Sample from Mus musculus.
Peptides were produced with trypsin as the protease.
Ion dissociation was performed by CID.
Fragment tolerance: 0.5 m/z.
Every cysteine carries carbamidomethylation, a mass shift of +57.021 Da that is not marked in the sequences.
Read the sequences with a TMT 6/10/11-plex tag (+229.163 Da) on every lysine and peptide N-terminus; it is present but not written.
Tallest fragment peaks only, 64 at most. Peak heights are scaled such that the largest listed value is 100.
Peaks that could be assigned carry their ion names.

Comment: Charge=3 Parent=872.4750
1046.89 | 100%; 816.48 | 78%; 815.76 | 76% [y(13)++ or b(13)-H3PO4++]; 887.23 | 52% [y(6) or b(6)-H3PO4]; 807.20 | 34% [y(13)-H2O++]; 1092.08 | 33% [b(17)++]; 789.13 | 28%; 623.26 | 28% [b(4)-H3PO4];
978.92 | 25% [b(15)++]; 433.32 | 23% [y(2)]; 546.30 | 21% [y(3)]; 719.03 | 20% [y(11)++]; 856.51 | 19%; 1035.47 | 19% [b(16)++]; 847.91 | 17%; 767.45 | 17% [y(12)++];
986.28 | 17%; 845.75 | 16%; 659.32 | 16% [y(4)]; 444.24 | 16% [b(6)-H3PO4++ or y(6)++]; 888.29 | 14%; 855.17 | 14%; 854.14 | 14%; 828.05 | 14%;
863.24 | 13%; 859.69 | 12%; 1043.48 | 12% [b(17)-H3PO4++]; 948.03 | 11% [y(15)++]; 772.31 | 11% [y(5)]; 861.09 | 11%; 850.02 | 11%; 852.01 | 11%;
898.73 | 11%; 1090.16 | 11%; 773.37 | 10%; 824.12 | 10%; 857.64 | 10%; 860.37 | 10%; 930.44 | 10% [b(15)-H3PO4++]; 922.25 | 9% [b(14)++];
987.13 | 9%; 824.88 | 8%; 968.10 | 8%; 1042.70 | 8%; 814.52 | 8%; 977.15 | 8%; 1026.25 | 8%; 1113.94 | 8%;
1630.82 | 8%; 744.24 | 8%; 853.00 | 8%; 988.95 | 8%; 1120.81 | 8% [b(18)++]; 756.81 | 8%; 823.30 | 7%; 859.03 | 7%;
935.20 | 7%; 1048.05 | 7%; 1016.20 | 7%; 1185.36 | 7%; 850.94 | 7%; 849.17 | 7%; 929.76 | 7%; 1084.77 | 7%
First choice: GPRT[+79.9663]PS[+79.9663]PPPPILEDIILGK [99%]
Modifications: phosphorylation on T4 and phosphorylation on S6 | Formula: C108[13C]8H195N25[15N]2O36P2 | Explained intensity: 41% | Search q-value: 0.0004 | Organism: Mus musculus | Observed mass: 2614.403 Da